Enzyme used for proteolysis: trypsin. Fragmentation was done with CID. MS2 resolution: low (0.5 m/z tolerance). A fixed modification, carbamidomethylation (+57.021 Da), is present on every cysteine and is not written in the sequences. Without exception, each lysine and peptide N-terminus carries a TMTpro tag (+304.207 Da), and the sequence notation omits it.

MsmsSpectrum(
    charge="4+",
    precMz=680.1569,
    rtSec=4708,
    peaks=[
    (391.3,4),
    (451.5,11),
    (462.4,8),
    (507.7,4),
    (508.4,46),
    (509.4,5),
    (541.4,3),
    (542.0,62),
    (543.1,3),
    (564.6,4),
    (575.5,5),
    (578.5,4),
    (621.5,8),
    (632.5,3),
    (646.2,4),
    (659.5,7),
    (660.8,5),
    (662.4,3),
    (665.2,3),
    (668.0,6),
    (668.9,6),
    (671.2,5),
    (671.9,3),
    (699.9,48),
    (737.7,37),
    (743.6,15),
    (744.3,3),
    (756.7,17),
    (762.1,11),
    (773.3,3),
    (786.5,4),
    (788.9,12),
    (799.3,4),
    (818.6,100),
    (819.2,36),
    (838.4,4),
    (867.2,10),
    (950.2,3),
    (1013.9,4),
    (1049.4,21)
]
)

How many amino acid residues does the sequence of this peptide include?
Residue count: 18.

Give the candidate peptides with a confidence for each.
KGNAIDEADIPPPVAIGK, very high, 99%

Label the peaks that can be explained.
818.6 = b10++, 542.0 = y8++, 508.4 = y2, 737.7 = b1, 1049.4 = b15++, 451.5 = y1, 762.1 = b9++, 867.2 = b11++, 621.5 = y3, 509.4 = y2 M+1, 1013.9 = b14++

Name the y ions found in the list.
y1, y2, y3 and y8.

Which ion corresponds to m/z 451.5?
You are looking at y1 at m/z 451.5, which corresponds to the last residue (K), charge 1+.